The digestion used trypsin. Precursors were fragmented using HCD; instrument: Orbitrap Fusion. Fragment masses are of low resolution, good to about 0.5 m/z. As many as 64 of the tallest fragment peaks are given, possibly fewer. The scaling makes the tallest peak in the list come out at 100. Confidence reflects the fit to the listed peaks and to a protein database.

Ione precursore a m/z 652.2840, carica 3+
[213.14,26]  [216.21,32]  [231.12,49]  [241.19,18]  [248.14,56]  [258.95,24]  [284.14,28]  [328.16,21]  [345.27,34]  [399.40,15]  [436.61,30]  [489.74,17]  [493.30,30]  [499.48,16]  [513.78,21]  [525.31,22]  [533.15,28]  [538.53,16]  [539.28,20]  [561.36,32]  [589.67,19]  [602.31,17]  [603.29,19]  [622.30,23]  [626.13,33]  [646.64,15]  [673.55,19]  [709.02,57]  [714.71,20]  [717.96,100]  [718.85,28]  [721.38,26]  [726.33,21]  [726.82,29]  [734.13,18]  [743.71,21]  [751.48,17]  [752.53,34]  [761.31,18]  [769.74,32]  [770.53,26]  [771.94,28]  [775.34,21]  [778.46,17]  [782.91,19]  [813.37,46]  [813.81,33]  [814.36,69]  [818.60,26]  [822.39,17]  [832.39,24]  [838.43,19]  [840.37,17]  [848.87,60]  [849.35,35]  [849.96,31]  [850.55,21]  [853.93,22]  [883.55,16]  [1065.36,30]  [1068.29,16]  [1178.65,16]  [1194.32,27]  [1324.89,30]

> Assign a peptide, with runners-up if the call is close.
EEASSQEESKENETETK, very high, 99%

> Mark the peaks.
mz,ion
248.14,y2+
721.38,y6+
489.74,y8++
1065.36,y9+
533.15,y9++
1194.32,y10+
726.33,y12++
769.74,y13++
513.78,y13+++
813.37,y14++
848.87,y15++
258.95,b2+
436.61,b8-H2O++
231.12,a2+

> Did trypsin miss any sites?
Yes: after K10 (1 in all).

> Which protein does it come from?
Uncharacterized protein (At2g22795, F4IKG5), residues 550 to 566.

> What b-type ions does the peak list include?
b2.